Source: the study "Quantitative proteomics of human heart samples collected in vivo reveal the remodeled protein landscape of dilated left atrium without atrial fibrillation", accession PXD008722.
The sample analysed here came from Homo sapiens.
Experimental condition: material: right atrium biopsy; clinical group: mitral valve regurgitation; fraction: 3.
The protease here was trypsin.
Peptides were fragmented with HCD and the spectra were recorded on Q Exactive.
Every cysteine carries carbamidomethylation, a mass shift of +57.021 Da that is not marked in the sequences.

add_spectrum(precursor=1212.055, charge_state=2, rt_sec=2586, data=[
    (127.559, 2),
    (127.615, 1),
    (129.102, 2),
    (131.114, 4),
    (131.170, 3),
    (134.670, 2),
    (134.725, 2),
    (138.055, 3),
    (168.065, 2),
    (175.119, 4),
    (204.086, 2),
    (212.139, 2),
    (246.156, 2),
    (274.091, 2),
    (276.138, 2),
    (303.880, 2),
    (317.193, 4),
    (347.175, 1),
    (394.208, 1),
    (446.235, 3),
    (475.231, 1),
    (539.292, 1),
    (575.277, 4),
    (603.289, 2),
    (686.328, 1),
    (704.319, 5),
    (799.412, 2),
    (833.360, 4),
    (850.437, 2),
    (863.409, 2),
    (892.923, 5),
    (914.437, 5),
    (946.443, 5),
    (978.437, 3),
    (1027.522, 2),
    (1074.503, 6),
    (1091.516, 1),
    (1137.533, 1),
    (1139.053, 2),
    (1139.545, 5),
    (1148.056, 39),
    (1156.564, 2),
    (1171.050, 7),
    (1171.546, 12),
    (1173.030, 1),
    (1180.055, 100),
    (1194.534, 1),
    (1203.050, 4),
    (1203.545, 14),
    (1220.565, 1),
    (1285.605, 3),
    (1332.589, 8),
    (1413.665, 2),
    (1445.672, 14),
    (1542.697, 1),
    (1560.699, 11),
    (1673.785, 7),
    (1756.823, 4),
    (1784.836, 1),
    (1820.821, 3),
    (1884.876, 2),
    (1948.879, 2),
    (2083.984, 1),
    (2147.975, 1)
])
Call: KM[+15.9949]AQQM[+15.9949]LDLEEQLEEEEAAR (99%)
Elemental formula: C98H163N27O40S2
Monoisotopic mass: 2422.0992 Da
Intensity explained: 70%
Backbone bonds with an ion: 18 of 19
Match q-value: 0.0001
Protein match: Myosin-11 (MYH11, P35749)
Residues: 947-966
Residues the ladder does not order: K1-M2
Peak annotations: [(175.12, "y1"), (246.16, "y2"), (317.19, "y3"), (446.24, "y4"), (575.28, "y5"), (704.32, "y6"), (833.36, "y7"), (946.44, "y8"), (1074.50, "y9"), (1203.55, "y10"), (1332.59, "y11"), (1445.67, "y12"), (1560.70, "y13"), (1673.79, "y14"), (1820.82, "y15"), (1948.88, "y16"), (2147.98, "y18"), (276.14, "b2"), (347.18, "b3"), (475.23, "b4"), (603.29, "b5"), (863.41, "b7"), (978.44, "b8"), (1091.52, "b9"), (1220.57, "b10"), (1542.70, "y13-H2O"), (1756.82, "y15-CH4SO"), (1884.88, "y16-CH4SO"), (2083.98, "y18-CH4SO"), (212.14, "b2-CH4SO"), (539.29, "b5-CH4SO"), (686.33, "b6-CH4SO"), (799.41, "b7-CH4SO"), (914.44, "b8-CH4SO"), (1027.52, "b9-CH4SO"), (1156.56, "b10-CH4SO"), (1285.61, "b11-CH4SO"), (1413.67, "b12-CH4SO"), (1784.84, "b15-CH4SO"), (1180.06, "p-CH4SO++"), (1203.05, "p-H2O++")]